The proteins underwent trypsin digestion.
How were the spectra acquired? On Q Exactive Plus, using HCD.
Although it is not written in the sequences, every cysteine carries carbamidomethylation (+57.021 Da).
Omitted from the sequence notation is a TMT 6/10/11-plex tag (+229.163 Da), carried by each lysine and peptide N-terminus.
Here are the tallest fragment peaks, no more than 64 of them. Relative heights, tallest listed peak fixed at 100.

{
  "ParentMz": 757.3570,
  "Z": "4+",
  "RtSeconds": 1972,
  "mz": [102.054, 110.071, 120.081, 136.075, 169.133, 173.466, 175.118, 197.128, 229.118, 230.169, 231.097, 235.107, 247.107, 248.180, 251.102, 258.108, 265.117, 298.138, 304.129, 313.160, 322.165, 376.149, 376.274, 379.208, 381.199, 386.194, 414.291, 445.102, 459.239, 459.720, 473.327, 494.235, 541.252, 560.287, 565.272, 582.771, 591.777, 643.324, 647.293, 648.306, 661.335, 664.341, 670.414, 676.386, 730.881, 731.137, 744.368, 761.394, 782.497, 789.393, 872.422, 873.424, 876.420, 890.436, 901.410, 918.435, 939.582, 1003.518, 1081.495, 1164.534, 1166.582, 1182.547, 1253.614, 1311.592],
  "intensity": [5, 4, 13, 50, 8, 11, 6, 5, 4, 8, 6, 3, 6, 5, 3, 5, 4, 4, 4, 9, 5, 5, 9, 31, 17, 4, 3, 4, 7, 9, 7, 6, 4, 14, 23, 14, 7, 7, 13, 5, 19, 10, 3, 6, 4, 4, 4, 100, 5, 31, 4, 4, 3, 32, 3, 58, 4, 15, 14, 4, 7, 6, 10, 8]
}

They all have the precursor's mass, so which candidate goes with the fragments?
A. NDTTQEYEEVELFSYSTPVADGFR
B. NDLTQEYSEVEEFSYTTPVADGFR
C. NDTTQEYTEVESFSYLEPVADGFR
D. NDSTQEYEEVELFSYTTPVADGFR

Candidate C.

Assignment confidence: high
Marked peaks: 102.054 Imm-E, 120.081 Imm-F, 136.075 Imm-Y, 169.133 PV-CO internal, 175.118 y1, 197.128 PV internal, 229.118 EV internal, 230.169 cleaved tag, 231.097 TE internal, 235.107 SF internal, 247.107 YT-H2O internal, 251.102 SY internal, 258.108 QE internal, 265.117 YT internal, 379.208 y3, 381.199 y7 2+, 459.239 b2, 494.235 y4, 560.287 b3, 565.272 y5, 643.324 b4-H2O, 661.335 b4, 664.341 y6, 744.368 y13 2+, 761.394 y7, 789.393 b5, 872.422 y8-H2O, 873.424 y8-H2O 13C, 890.436 y8, 901.410 b6-NH3, 918.435 b6, 1003.518 y9, 1081.495 b7, 1164.534 b8-H2O, 1166.582 y10, 1182.547 b8, 1253.614 y11, 1311.592 b9